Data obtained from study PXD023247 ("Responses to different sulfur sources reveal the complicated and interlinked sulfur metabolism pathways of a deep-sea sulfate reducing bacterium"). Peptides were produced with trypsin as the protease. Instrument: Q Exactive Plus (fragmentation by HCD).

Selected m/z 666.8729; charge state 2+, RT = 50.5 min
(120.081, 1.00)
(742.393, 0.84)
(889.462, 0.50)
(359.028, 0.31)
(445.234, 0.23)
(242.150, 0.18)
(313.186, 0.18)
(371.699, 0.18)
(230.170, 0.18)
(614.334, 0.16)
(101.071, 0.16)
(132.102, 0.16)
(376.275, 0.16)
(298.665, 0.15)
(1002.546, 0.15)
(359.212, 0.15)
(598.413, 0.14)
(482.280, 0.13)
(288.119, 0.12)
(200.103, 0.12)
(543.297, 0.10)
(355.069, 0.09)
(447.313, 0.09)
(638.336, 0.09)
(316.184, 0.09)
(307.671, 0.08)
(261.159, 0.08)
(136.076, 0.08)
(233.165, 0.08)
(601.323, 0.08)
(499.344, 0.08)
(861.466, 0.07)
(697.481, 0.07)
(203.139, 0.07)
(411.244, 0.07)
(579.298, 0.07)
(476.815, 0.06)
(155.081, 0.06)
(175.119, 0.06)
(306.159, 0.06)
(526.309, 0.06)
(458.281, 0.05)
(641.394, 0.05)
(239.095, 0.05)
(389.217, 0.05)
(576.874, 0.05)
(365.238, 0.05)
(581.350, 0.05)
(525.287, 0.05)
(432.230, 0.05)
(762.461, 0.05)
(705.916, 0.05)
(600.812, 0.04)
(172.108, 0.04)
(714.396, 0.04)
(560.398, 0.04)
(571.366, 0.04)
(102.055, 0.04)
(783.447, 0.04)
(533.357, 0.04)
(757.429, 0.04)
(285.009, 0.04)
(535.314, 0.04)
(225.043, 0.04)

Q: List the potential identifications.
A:
#1 (+229.16)-EPSAQFLQAL | very high

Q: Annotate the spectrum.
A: imm. Q 101.071 | imm. E 102.055 | imm. F 120.081 | y1 132.102 | int. AQ-CO 172.108 | int. AQ 200.103 | y2 203.139 | intact tag 230.170 | int. FL-CO 233.165 | int. LQ 242.150 | int. FL 261.159 | y3-H2O 313.186 | b1 359.212 | int. QFL 389.217 | b3-H2O 525.287 | b3 543.297 | b4 614.334 | a5 714.396 | b5 742.393 | a6 861.466 | b6 889.462 | b7 1002.546

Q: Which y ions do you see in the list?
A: y1 and y2.

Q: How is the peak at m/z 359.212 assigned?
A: Ion: b1. m/z: 359.212. Corresponds to the first residue (E), charge 1+.

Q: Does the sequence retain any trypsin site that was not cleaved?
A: No missed sites.